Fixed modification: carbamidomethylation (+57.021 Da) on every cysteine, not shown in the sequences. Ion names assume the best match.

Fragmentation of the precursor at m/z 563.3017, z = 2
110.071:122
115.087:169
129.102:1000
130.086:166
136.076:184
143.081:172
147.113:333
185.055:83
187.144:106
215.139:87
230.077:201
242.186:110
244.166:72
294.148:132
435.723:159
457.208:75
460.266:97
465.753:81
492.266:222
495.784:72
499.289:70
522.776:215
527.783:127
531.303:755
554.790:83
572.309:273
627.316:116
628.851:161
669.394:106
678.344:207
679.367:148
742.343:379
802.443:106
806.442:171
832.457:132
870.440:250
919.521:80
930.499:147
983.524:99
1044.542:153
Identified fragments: y1 +K (147.113), y2 +M(ox) (294.148), y3 +Y (457.208), y5 +GL (627.316), y6 +D (742.343), y7 +K (870.440), y7^2+ (435.723), y8 +L (983.524), y8^2+ (492.266), y9^2+ +A (527.783), b2 +AA (143.081), b5 +LKD (499.289), b7 +GL (669.394), b8 +Y (832.457), y1-18 (129.102), y1-17 (130.086), y6-64 (678.344), y7-64 (806.442), y8-64 (919.521), y8-64^2+ (460.266), y9-64^2+ (495.784), a2 (115.087), p-64^2+ (531.303), p-17^2+ (554.790), int(LK) (242.186), imm(Y) (136.076)
First choice: AALKDGLYM(ox)K (confidence 0.99)
Modified residues: oxidation on M9
Chemical formula: C50H84N12O15S
Theoretical neutral mass: 1124.5900 Da
Error: -1.0 ppm
Intensity explained: 74%
Cleavages seen: 8 of 9
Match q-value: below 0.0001
Residues the ladder does not order: G6-L7

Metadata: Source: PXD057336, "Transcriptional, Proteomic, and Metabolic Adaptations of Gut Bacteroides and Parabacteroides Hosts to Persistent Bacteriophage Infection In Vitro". Digest: trypsin. Fragmentation was carried out by HCD, with Orbitrap Exploris 480 as the instrument.